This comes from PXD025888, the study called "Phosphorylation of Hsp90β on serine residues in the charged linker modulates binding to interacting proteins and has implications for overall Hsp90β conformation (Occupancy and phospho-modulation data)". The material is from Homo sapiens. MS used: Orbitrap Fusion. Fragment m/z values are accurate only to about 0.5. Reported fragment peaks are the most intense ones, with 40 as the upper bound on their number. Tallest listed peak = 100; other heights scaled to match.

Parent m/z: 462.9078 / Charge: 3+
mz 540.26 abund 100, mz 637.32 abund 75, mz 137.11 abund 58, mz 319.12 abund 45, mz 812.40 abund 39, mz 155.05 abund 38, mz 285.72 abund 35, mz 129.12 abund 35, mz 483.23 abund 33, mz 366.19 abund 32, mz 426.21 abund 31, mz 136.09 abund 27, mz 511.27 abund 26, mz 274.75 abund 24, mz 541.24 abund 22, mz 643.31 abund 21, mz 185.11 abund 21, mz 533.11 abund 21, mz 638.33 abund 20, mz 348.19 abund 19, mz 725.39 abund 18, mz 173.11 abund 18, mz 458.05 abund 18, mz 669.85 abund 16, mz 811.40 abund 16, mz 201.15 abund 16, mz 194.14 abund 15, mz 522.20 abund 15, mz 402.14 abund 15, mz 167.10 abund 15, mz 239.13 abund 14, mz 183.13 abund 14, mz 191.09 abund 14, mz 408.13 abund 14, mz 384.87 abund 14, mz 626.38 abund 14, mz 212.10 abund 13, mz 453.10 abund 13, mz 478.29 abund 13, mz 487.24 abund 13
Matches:
1. GGK[Label:13C(6)15N(2)]DPLSSPGGPGSR[Label:13C(6)15N(4)], 0.99
Modifications: a heavy SILAC label on K3 and a heavy SILAC label on R15 | Chemical formula: C44[13C]12H93N13[15N]6O21 | Calculated monoisotopic mass: 1385.7018 Da | Precursor mass error: -0.2 ppm | Source protein: Echinoderm microtubule-associated protein-like 3 (EML3, Q32P44) | Residues whose order the peaks leave open: G1-D4, P5-L6, P12-S14
Assigned peaks: 167.10: y1-H2O, 185.11: y1, 319.12: y7²⁺, 348.19: b4-H2O, 366.19: b4, 426.21: y4, 483.23: y5, 511.27: y11²⁺, 540.26: y6, 541.24: y6 13C, 637.32: y7, 638.33: y7 13C, 811.40: y9